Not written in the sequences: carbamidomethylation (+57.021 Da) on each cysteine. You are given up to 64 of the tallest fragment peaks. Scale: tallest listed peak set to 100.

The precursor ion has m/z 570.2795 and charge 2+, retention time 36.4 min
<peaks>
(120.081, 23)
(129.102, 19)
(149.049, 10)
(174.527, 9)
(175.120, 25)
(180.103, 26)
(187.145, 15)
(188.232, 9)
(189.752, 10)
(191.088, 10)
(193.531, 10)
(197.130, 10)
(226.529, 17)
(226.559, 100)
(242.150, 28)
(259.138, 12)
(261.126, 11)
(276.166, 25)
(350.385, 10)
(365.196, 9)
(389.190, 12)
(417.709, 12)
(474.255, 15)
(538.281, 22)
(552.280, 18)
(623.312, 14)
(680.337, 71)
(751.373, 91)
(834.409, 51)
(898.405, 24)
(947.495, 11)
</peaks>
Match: GALM[Oxidation]AGAFETR
Est. probability: 0.99
PTMs: oxidation on M4
Molecular formula: C48H78N14O16S
Error: +0.3 ppm
Bond coverage: 7 of 10
Protein: (4-O-methyl)-D-glucuronate--lignin esterase (FOMPIDRAFT_1054633, S8DUN0)
Precursor neutral mass: 1138.544 Da
Order not shown by the fragments: G1-L3, F8-E9
Matched peaks: 120.08 -> imm. F, 175.12 -> y1, 242.15 -> b3, 259.14 -> y2-NH3, 261.13 -> LM[Oxidation] internal, 276.17 -> y2, 389.19 -> b4, 538.28 -> precursor-CH4SO++, 552.28 -> y4, 623.31 -> y5, 680.34 -> y6, 751.37 -> y7, 834.41 -> y8-CH4SO, 898.41 -> y8, 947.50 -> y9-CH4SO

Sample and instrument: Derived from Fomitopsis pinicola. Peptides were generated by digestion with trypsin. The mass spectrometer was Orbitrap Exploris 480.